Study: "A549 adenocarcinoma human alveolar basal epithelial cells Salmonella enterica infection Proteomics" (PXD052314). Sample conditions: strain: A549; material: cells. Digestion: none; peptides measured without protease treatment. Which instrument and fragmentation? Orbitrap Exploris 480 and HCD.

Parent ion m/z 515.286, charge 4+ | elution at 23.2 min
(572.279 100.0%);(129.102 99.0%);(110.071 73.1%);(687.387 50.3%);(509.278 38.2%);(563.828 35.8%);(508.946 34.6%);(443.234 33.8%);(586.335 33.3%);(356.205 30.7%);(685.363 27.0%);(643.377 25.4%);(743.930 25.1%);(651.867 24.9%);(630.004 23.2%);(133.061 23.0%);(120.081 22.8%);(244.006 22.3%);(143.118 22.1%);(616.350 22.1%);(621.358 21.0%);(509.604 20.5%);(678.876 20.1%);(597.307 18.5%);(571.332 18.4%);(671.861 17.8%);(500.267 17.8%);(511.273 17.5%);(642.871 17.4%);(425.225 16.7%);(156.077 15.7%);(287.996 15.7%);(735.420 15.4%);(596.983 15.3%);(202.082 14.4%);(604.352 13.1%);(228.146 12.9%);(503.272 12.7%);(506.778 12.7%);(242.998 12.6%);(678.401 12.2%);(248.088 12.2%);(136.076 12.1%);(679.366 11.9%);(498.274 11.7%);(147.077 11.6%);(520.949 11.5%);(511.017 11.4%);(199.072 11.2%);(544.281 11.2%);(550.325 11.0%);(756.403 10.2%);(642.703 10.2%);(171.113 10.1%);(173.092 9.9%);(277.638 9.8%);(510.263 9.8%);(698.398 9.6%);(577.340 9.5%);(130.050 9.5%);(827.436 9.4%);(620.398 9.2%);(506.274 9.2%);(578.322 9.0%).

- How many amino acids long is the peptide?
  Length: 18 residues.

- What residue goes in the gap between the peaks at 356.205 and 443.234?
  Observed difference: 87.029. Matching residue: serine (S). Residue mass: 87.032.

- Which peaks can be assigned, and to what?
  110.071 (immonium H), 133.061 (y1), 228.146 (b2), 248.088 (y2), 277.638 (b5-H2O++), 356.205 (b3), 425.225 (b4-H2O), 443.234 (b4), 544.281 (a5), 571.332 (b15+++), 572.279 (b5), 604.352 (b16+++), 616.350 (y10++), 651.867 (y11++), 678.876 (y12-NH3++), 685.363 (b6), 687.387 (y12++), 735.420 (y13-NH3++), 743.930 (y13++), 756.403 (b7), 827.436 (b8)

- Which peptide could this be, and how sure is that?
  RAQSELAAHQKKILHVDN [99%]

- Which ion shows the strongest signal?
  The annotation at m/z 572.279 is b5, which stands for the first 5 residues (RAQSE), charge 1+.